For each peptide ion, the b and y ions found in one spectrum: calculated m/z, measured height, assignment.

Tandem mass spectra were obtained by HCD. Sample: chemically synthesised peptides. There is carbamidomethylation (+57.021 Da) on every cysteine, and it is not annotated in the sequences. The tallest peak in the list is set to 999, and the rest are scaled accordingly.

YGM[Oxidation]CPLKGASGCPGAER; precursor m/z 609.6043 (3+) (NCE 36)
175.1190	147	y1
221.0921	108	b2
265.1401	239	y5²⁺
304.1616	24	y2
345.1554	26	y6²⁺
368.1275	122	b3
375.1987	36	y3
432.2201	228	y4
462.2093	13	b8²⁺
528.1581	50	b4
529.2729	999	y5
545.2589	148	y11²⁺
601.8010	23	y12²⁺
625.2109	20	b5
650.3273	110	y13²⁺
689.3035	78	y6
730.3427	60	y14²⁺
738.2949	34	b6
746.3250	163	y7
803.8604	8	y15²⁺
832.3711	58	y16²⁺
833.3571	213	y8
866.3899	8	b7
904.3942	84	y9
923.4114	12	b8
961.4156	424	y10
994.4485	16	b9
1089.5106	109	y11
1138.5020	11	b11
1202.5946	21	y12
1299.6473	35	y13

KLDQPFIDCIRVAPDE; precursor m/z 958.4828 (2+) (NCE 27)
148.0604	29	y1
242.1863	198	b2
263.0874	21	y2
357.2133	666	b3
360.1401	637	y3
431.1772	131	y4
485.2718	414	b4
530.2457	21	y5
582.3246	72	b5
686.3468	170	y6
693.8635	89	b11²⁺
716.3505	201	y12²⁺
729.3930	156	b6
743.3978	135	b12²⁺
778.9163	753	b13²⁺
780.3798	89	y13²⁺
799.4308	80	y7
827.4427	45	b14²⁺
837.8932	20	y14²⁺
842.4771	209	b7
884.9562	999	b15²⁺
894.4352	141	y15²⁺
957.5040	346	b8
959.4615	614	y8
1074.4884	482	y9
1117.5347	20	b9
1187.5725	184	y10
1230.6188	41	b10
1334.6409	94	y11
1431.6937	551	y12

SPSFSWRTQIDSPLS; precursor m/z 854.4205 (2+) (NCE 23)
185.0921	57	b2
272.1241	56	b3
316.1867	878	y3
403.2187	338	y4
419.1925	67	b4
506.2245	63	b5
518.2457	108	y5
539.2593	32	b9²⁺
631.3297	67	y6
653.3148	175	b11²⁺
696.8307	198	b12²⁺
745.3572	356	b13²⁺
762.3781	58	y13²⁺
801.8992	999	b14²⁺
848.4050	96	b7
949.4526	70	b8
1077.5112	103	b9
1190.5953	230	b10
1202.6165	81	y10
1289.6484	86	y11
1305.6222	216	b11
1392.6543	508	b12

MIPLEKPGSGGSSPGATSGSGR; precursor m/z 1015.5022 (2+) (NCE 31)
175.1190	20	y1
232.1404	13	y2
245.1318	82	b2
342.1846	53	b3
376.1939	16	y4
455.2686	22	b4
463.2259	27	y5
564.2736	23	y6
584.3112	44	b5
659.8027	67	y16²⁺
723.8502	167	y17²⁺
788.3715	53	y18²⁺
789.3849	90	y9
809.4590	13	b7
866.4804	11	b8
876.4170	41	y10
893.4399	540	y20²⁺
949.9819	14	y21²⁺
963.4490	20	y11
1020.4705	35	y12
1077.4919	54	y13
1164.5239	31	y14
1221.5454	63	y15
1318.5981	999	y16
1446.6931	91	y17
1575.7357	38	y18
1785.8726	45	y20